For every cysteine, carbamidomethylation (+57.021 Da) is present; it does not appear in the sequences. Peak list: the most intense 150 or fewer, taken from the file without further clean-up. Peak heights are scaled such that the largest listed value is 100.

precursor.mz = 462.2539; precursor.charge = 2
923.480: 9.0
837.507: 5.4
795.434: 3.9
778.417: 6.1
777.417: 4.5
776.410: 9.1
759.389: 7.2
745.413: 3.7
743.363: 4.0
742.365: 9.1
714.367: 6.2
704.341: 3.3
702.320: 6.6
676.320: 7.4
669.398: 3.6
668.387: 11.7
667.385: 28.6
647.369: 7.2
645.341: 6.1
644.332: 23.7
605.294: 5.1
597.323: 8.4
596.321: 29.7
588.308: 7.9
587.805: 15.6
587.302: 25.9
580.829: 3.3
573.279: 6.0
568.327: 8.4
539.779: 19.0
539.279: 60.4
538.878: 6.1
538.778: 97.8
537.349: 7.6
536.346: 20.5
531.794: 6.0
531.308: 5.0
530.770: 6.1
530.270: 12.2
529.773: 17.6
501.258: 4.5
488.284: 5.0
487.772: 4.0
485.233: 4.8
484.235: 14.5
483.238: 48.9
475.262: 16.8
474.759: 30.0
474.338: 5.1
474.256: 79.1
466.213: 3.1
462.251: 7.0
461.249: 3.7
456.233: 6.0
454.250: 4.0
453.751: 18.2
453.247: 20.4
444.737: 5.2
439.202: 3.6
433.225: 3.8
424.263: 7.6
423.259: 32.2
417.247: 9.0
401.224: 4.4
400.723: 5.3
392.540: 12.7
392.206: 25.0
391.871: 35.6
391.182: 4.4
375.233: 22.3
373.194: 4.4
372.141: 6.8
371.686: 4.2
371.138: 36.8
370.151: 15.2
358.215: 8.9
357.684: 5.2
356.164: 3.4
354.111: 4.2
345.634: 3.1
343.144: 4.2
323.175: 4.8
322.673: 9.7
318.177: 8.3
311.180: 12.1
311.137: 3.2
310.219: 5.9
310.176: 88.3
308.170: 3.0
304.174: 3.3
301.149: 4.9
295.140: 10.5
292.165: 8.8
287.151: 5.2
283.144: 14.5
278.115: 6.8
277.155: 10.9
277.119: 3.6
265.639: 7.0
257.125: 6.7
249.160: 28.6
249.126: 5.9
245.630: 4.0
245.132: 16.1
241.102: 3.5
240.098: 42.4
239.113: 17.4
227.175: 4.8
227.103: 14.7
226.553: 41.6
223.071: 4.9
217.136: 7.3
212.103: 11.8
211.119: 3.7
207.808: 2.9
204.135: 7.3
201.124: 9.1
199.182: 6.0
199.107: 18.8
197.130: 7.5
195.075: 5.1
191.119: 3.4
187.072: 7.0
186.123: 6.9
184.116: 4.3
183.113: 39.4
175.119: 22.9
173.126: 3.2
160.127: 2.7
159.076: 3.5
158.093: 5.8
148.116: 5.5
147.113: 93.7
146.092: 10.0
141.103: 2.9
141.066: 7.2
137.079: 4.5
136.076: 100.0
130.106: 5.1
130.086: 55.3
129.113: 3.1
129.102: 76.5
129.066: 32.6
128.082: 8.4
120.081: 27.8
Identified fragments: y1 147.113, y2 310.176, y3 423.259, y4 536.346, y5 667.385, y6 795.434, b2 257.125, y1-H2O 129.102, y1-NH3 130.086, y2-H2O 292.165, y6-NH3 778.417, b2-H2O 239.113, b2-NH3 240.098, b3-H2O 370.151, b3-NH3 371.138, b4-H2O 483.238, b5-H2O 596.321, b6-H2O 759.389, precursor-H2O 2+ 453.247, MLI internal 358.215, imm(Y) 136.076, y1-H2O iso1 130.106, imm(Y) iso1 137.079, y1 iso1 148.116, b2-NH3 iso1 241.102, y2 iso1 311.180, b3-NH3 iso1 372.141, y3 iso1 424.263, precursor-H2O 2+ iso1 453.751, precursor-H2O 2+ iso2 454.250, y4 iso1 537.349, b5-H2O iso1 597.323, y5 iso1 668.387
Candidate: QQMLIYK (0.99)
Monoisotopic mass: 922.4946 Da
Explained intensity: 40%
Neutral mass: 922.493 Da
Order not fixed by the main ion series: none

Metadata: The sample was taken from Fervidobacterium pennivorans DSM 9078. Proteolytic enzyme: trypsin. Note that the instrument was Orbitrap Exploris 480.